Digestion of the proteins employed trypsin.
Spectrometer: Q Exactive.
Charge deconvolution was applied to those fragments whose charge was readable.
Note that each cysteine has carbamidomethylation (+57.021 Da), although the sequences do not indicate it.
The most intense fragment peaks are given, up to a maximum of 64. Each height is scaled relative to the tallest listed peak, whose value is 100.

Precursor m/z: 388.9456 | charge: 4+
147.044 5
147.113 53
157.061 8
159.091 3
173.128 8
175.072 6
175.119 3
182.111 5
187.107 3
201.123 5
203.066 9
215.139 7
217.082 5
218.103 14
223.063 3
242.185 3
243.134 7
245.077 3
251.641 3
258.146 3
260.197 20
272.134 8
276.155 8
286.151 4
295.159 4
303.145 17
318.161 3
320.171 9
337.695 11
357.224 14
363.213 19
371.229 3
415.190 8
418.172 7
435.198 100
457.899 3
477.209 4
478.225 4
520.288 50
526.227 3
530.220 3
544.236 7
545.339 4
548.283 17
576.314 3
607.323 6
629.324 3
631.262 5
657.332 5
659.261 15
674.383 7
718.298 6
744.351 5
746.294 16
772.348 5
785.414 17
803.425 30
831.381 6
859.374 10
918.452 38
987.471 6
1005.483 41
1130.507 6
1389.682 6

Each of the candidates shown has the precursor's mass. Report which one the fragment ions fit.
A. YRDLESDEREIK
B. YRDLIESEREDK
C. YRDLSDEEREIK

Option C: YRDLSDEEREIK. Matched b and y ions by option: 11 for A, 7 for B and 13 for C.

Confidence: 99%
Fragment assignments: 147.11: y(1); 260.20: y(2); 545.34: y(4); 674.38: y(5); 337.70: y(5)++; 803.43: y(6); 918.45: y(7); 1005.48: y(8); 320.17: b(2); 435.20: b(3); 218.10: b(3)++; 548.28: b(4); 318.16: b(5)++; 242.19: y(2)-H2O; 371.23: y(3)-H2O; 785.41: y(6)-H2O; 987.47: y(8)-H2O; 303.15: b(2)-NH3; 418.17: b(3)-NH3; 520.29: a(4); 173.13: int(LS-CO); 175.07: int(SD-CO); 201.12: int(LS); 203.07: int(SD); 215.14: int(EI-CO); 217.08: int(DE-CO); 243.13: int(EI); 245.08: int(DE); 272.13: int(RD); 286.15: int(ER); 415.19: int(EER); 530.22: int(DEER); 544.24: int(EERE)